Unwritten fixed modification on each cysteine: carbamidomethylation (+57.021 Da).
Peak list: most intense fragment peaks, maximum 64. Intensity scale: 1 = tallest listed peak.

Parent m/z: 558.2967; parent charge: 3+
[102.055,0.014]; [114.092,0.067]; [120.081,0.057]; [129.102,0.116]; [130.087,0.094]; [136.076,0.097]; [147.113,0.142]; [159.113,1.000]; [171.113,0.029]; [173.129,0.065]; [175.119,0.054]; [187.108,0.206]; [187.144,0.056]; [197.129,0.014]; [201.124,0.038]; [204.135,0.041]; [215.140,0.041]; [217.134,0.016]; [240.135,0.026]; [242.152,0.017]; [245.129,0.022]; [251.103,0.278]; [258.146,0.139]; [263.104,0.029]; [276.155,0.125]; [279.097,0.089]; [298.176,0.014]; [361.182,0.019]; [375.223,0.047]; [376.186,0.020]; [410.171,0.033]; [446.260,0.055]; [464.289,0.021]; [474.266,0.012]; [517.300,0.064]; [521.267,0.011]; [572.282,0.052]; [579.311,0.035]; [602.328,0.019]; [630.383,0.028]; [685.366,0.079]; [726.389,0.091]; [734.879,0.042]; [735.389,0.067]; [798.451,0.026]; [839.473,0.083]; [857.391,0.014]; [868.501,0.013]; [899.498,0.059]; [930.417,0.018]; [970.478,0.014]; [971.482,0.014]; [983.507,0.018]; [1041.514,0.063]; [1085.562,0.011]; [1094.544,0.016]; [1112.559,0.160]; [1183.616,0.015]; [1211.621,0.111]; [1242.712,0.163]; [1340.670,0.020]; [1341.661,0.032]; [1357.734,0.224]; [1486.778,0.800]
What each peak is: 147.11 is y1 +K, 276.16 is y2 +E, 375.22 is y3 +V, 446.26 is y4 +A, 517.30 is y5 +A, 630.38 is y6 +L, 1242.71 is y11, 1357.73 is y12 +D, 1486.78 is y13 +E, 187.11 is b2 +SV, 930.42 is b8, 129.10 is y1-H2O, 130.09 is y1-NH3, 258.15 is y2-H2O, 159.11 is a2, 171.11 is int(AV), 242.15 is int(AAV), 102.06 is imm(E)
First choice: SVEDVERDILAAVEK
Estimated confidence: 99%
Alternative assignments: n/a
Formula: C71H121N19O27
Precursor error: +0.2 ppm
Intensity explained: 60%
Cleavages seen: 10 of 14
From protein: Adenylate kinase, putative (1F7.200, Q586D5)
Organism: Trypanosoma brucei
Measured neutral mass: 1671.868 Da
Order not shown by the fragments: S1-V2, V5-D8

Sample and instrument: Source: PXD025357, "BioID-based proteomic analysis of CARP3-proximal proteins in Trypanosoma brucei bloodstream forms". The sample was sourced from Trypanosoma brucei. The sample: material: cells; time: bloodstream form. Protease used: trypsin. The instrument in this experiment was Q Exactive. Fragments with a clear isotope pattern were recalculated as singly charged ions.